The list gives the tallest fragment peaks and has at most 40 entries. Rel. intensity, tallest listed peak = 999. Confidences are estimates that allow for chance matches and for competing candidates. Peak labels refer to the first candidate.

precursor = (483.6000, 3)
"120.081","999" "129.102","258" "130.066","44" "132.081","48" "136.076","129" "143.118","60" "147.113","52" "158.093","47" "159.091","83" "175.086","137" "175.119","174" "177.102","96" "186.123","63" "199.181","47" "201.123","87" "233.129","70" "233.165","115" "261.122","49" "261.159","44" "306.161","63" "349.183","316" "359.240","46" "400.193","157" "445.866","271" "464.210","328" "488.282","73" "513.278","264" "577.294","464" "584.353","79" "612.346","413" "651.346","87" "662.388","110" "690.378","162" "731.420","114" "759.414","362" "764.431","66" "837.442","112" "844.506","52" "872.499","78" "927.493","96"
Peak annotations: 120.081 -> imm. F | 577.294 -> y5 | 612.346 -> b5 | 759.414 -> b6 | 464.210 -> y4 | 349.183 -> y3 | 513.278 -> b4 | 175.119 -> y1 | 690.378 -> y6 | 400.193 -> b3 | 233.165 -> internal-FI-CO | 731.420 -> a6 | 837.442 -> y7 | 584.353 -> a5 | 872.499 -> b7 | 844.506 -> a7 | 158.093 -> y1-NH3 | 261.159 -> internal-FI
Best match: [+57.0215]-RADLVFIIDSSR
Posterior probability: 0.70

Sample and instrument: The sample under study is from Homo sapiens. Sample details: strain: LN308 glioblastoma cell line; material: conditioned medium (secretome); medium: serum-free DMEM; extract: ethanol-precipitated proteins, tryptic digest. Digested with trypsin. For these measurements the instrument was Q Exactive and fragmentation was done by HCD.